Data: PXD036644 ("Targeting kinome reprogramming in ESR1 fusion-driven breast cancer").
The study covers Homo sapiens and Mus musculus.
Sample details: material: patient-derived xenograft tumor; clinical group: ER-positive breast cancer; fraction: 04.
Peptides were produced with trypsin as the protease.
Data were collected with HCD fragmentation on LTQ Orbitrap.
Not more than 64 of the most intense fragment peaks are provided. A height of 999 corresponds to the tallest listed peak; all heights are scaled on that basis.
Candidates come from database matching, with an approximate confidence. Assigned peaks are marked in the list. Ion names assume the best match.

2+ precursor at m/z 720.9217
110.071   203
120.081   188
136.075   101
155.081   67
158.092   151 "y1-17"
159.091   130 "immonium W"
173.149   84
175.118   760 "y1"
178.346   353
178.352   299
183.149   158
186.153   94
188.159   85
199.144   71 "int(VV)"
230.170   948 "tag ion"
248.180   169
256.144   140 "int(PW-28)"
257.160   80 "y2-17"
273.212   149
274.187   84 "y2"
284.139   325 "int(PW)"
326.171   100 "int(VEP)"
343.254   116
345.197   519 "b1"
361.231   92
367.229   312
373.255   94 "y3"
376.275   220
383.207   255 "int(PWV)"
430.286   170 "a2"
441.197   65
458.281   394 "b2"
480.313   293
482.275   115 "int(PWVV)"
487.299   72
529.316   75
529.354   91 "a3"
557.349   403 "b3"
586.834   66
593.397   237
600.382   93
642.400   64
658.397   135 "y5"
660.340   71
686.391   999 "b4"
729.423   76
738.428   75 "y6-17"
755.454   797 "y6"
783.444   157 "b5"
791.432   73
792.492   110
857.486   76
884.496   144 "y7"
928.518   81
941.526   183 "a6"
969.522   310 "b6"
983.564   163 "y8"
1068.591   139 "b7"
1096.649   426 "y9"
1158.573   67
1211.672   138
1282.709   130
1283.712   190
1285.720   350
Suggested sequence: [TMT6plex]-DLVEPWVVVR (0.99)
PTMs: a TMT 6/10/11-plex tag on the N-terminus
Molecular formula: C65[13C]4H110N15[15N]O17
Calculated mass: 1439.8339 Da
Matched intensity: 62%
Bond coverage: 9 of 9
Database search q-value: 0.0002
Organism: Homo sapiens
Measured neutral mass: 1439.829 Da
Likely interfering peptide: [TMT6plex]-HLLQAPLDDAQEILQAR, 3+, precursor 720.74. Ions: b2 480.313, y4 487.299, b3 593.397, y5 600.382, y6 729.423, b5 792.492, y7 857.486, y8 928.518, y10 1158.573